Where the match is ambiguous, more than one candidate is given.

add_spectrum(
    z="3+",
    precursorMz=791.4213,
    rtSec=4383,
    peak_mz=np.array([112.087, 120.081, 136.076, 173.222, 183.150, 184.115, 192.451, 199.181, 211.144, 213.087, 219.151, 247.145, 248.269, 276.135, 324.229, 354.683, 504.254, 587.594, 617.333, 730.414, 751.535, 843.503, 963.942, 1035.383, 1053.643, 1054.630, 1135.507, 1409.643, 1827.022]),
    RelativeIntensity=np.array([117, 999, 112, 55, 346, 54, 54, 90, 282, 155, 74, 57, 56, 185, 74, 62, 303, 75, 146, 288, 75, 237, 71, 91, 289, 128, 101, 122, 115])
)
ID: TGFSGTTDLLNPDPIILIAGNSR, tentative, 60%
Precursor neutral mass: 2371.242 Da
Annotated peaks:
- 504.254: y5
- 617.333: y6
- 730.414: y7
- 843.503: y8
- 1053.643: y10
- 183.150: PI-CO internal
- 211.144: PI internal
- 213.087: PD internal
- 324.229: PII internal
- 112.087: imm R-NH3
- 120.081: imm F

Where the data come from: Conditions of this sample: organism: Treponema pedis; material: cell pellet. Enzyme used for proteolysis: trypsin. Instrument | Q Exactive.